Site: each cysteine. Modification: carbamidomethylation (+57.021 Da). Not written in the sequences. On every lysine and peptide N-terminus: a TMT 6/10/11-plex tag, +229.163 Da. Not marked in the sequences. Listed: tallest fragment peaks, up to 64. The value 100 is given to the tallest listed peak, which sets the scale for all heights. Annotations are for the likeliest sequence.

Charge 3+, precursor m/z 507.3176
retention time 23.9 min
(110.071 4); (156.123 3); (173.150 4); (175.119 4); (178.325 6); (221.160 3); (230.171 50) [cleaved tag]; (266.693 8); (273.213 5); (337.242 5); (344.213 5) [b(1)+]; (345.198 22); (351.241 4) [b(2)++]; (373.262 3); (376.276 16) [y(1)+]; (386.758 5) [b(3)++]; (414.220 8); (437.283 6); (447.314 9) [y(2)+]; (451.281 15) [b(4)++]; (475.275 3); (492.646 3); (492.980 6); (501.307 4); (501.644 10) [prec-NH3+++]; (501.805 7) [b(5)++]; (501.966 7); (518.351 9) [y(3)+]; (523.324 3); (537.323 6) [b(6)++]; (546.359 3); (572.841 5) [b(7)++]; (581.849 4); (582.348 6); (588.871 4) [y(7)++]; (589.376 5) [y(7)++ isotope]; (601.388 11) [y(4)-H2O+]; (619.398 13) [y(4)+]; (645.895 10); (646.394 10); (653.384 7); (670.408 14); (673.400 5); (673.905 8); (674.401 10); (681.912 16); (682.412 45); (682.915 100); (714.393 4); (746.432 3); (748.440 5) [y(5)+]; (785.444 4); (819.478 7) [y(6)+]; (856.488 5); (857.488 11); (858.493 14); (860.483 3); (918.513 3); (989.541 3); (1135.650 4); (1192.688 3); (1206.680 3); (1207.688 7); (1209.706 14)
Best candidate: NKAETAAK
Conf.: confident, 99%
Elemental formula: C58[13C]12H121N14[15N]3O19 | Calculated monoisotopic mass: 1518.9338 Da | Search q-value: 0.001 | Observed mass: 1518.931 Da

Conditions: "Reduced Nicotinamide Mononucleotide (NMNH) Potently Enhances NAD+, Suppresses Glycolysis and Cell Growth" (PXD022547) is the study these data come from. Source species: Homo sapiens. Sample details: material: cultured cells. Digestion was done with trypsin. Mass spectrometer: Orbitrap Fusion Lumos. Fragmentation method: HCD.